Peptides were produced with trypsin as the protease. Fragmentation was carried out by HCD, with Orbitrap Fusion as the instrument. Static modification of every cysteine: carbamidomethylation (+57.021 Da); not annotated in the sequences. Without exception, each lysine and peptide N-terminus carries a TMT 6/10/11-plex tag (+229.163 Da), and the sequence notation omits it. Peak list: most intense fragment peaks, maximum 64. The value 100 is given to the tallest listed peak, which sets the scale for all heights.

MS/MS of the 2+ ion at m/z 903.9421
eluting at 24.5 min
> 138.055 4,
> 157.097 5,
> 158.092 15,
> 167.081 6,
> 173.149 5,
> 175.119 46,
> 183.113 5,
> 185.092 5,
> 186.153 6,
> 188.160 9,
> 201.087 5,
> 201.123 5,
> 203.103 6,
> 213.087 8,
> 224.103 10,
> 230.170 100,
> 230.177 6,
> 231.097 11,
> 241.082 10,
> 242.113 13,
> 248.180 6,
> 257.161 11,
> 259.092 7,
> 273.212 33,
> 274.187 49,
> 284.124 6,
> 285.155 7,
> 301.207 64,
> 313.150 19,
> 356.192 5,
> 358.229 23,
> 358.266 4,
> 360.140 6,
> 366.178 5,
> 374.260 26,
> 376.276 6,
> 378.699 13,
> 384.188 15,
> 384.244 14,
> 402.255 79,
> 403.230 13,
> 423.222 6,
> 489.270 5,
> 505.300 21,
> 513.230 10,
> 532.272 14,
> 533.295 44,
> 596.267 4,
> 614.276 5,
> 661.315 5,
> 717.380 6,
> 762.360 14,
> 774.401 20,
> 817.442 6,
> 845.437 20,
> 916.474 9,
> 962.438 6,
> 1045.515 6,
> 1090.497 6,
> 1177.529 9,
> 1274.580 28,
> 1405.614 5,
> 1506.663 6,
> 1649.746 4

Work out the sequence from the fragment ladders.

With a charge of 2+, the precursor at m/z 903.9421 amounts to 1805.870 Da as a neutral molecule.

y ladder from the C-terminus, baseline water + proton = 19.018:
y1 175.119: +156.101 = R
y2 274.187: +99.068 = V
y3 403.230: +129.043 = E
y4 532.272: +129.042 = E
y5 661.315: +129.043 = E
y6 762.360: +101.045 = T
y8 962.438: +200.078 = possibly A + E (order not shown)
y ion 1090.497: +128.059 = possibly Q, or A + G (order not shown)
y ion 1177.529: +87.032 = S
y ion 1274.580: +97.051 = P
y ion 1405.614: +131.034 = M
y ion 1506.663: +101.049 = T
From: last y ion; to: whole peptide (MH+); difference: 300.21 = A with the terminal +229.16

b ladder, starting at 1.007 for a proton, read from the N-terminus:
b1 301.207: +300.200 = A with the terminal +229.16
b2 402.255: +101.048 = T
b3 533.295: +131.040 = M
b5 717.380: +184.085 = possibly P + S (order not shown)
b6 774.401: +57.021 = G
b7 845.437: +71.036 = A
b8 916.474: +71.037 = A
b9 1045.515: +129.041 = E

The matched sequence, ATMPSGAAETEEEVR, has a theoretical mass of 1805.867 Da.

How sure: very strong
Peak labels:
157.097,int PS-CO
158.092,y1-NH3
167.081,int PS-H2O
175.119,y1
185.092,int PS
201.087,int AE
203.103,int ET-CO
213.087,int ET-H2O
224.103,int PSG-H2O
230.170,cleaved tag
231.097,int ET
241.082,int EE-H2O
242.113,int PSG
257.161,y2-NH3
259.092,int EE
273.212,a1
274.187,y2
301.207,b1
313.150,int PSGA
360.140,int ETE
374.260,a2
384.188,int PSGAA
384.244,b2-H2O
402.255,b2
403.230,y3
505.300,a3
513.230,int PSGAAE
532.272,y4
533.295,b3
661.315,y5
717.380,b5
762.360,y6
774.401,b6
817.442,a7
845.437,b7
916.474,b8
962.438,y8
1045.515,b9
1090.497,y10
1177.529,y11
1274.580,y12
1405.614,y13
1506.663,y14